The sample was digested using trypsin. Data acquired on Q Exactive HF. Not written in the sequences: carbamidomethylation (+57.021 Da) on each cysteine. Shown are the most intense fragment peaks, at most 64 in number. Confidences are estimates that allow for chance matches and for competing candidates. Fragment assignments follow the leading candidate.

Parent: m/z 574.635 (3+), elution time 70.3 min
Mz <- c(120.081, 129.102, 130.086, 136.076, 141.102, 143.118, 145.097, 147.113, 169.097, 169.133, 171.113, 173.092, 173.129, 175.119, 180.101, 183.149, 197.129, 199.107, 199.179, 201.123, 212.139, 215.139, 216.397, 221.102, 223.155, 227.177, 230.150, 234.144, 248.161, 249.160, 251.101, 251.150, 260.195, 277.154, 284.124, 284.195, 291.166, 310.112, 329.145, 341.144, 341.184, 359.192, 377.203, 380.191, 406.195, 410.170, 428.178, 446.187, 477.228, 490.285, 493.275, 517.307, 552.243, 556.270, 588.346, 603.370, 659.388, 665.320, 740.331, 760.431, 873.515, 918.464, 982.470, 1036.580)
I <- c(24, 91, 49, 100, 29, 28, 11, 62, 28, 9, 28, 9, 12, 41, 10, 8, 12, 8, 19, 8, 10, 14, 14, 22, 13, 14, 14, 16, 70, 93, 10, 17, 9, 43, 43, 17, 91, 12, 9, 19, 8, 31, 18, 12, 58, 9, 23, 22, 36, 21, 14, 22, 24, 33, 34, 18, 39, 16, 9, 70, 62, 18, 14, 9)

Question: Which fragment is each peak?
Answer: 129.102 = y1-H2O | 130.086 = y1-NH3 | 143.118 = a2 | 147.113 = y1 | 171.113 = b2 | 180.101 = y3-H2O²⁺ | 230.150 = y2-H2O | 248.161 = y2 | 284.195 = b3 | 310.112 = internal HGD | 359.192 = y3-H2O | 377.203 = y3 | 380.191 = internal IEH | 490.285 = y4 | 493.275 = internal IEHL | 603.370 = y5 | 740.331 = b7 | 918.464 = b9-CH4SO | 982.470 = b9

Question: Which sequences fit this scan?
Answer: LGIM(ox)HGDIEHLIETK 99%
Likely interfering peptide: LYLTAAATAVR, charge 2, m/z 575.33; its peaks: 175.119 = y1 | 277.154 = b2 | 517.307 = y5 | 588.346 = y6 | 760.431 = y8 | 873.515 = y9 | 1036.580 = y10